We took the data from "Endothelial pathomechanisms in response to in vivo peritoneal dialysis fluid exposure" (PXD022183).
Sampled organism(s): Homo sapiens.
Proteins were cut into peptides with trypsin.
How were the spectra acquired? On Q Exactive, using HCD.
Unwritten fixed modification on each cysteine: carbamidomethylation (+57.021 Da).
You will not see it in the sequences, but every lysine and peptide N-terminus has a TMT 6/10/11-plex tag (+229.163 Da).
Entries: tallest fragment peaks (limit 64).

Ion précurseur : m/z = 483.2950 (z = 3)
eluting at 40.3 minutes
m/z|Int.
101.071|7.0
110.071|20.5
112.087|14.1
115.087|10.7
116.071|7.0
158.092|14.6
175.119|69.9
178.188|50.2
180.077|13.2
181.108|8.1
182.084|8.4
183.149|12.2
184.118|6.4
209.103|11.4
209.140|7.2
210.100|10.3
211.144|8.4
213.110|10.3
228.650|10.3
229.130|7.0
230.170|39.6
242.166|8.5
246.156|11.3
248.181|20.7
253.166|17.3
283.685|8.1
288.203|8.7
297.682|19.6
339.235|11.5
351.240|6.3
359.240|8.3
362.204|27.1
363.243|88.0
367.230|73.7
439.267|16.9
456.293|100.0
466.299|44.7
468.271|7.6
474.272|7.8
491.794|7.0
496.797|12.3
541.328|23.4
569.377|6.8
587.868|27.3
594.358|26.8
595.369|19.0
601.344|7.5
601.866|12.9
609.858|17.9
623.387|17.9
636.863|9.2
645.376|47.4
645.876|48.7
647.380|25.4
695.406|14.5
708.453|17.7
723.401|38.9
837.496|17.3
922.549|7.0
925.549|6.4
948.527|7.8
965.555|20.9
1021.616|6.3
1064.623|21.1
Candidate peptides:
#1 HVQELRPIAR - 99%
Molecular formula: C61[13C]4H111N20[15N]O16
Calculated monoisotopic mass: 1446.8622 Da
Intensity explained: 65%
Cleavages seen: 8 of 9
Organism: Homo sapiens
Precursor neutral mass: 1446.863 Da
Residues whose order the peaks leave open: L5-R6
Ion assignments:
175.119 → y1
246.156 → y2
359.240 → y3
456.293 → y4
228.650 → y4++
363.243 → y6++
491.794 → y8++
541.328 → y9++
367.230 → b1
184.118 → b1++
466.299 → b2
594.358 → b3
297.682 → b3++
723.401 → b4
362.204 → b4++
496.797 → b6++
601.866 → b8++
158.092 → y1-NH3
229.130 → y2-NH3
439.267 → y4-NH3
595.369 → y5-NH3
708.453 → y6-NH3
837.496 → y7-NH3
965.555 → y8-NH3
1064.623 → y9-NH3
339.235 → a1
695.406 → a4
183.149 → int(PI-CO)
211.144 → int(PI)
101.071 → immonium Q
110.071 → immonium H
112.087 → immonium R-NH3
230.170 → whole tag